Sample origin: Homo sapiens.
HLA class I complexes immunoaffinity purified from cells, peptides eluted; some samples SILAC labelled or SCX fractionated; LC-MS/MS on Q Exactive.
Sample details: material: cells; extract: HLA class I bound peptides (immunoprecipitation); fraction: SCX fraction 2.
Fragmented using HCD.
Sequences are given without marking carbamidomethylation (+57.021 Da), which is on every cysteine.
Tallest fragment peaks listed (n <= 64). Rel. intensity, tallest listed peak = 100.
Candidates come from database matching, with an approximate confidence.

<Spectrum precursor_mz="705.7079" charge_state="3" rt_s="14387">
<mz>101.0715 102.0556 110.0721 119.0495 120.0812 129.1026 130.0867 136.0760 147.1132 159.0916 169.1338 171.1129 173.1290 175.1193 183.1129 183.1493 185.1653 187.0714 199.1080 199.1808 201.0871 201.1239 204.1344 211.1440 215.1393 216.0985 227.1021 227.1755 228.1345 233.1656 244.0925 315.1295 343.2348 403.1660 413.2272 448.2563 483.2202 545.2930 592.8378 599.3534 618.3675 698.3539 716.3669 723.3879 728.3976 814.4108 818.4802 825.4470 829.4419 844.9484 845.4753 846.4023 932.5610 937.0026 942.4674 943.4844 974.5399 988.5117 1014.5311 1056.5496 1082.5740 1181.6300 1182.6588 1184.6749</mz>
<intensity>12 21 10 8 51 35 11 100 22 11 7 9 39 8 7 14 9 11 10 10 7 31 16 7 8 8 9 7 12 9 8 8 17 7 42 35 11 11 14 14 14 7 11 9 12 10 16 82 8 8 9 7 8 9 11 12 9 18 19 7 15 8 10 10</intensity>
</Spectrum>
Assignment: TVLCELINALYPEGQAPVK
Conf.: 99%
Modifications: only the fixed ones; Theoretical neutral mass: 2114.1082 Da; Mass error: -3.0 ppm; Backbone bonds with an ion: 9 of 18; Protein match: Transgelin-2 (TAGLN2, P37802); Residues: 60-78; Measured neutral mass: 2114.102 Da; Residues the ladder does not order: T1-V2, L3-L6, I7-A9, G14-A16, P17-V18
Annotation:
- imm(Q), 101.0715
- imm(E), 102.0556
- y1-H2O+, 129.1026
- y1-NH3+, 130.0867
- imm(Y), 136.0760
- y1+, 147.1132
- a2+, 173.1290
- b2-H2O+, 183.1129
- internal EG, 187.0714
- internal PE-CO, 199.1080
- internal LI-CO, 199.1808
- b2+, 201.1239
- internal PE, 227.1021
- internal LI, 227.1755
- internal IN, 228.1345
- internal EGQ, 315.1295
- y3+, 343.2348
- internal LCE, 403.1660
- y8++, 413.2272
- internal PEGQA, 483.2202
- y6+, 599.3534
- b6-H2O+, 698.3539
- b6+, 716.3669
- y7+, 728.3976
- y8+, 825.4470
- y9+, 988.5117
- b9+, 1014.5311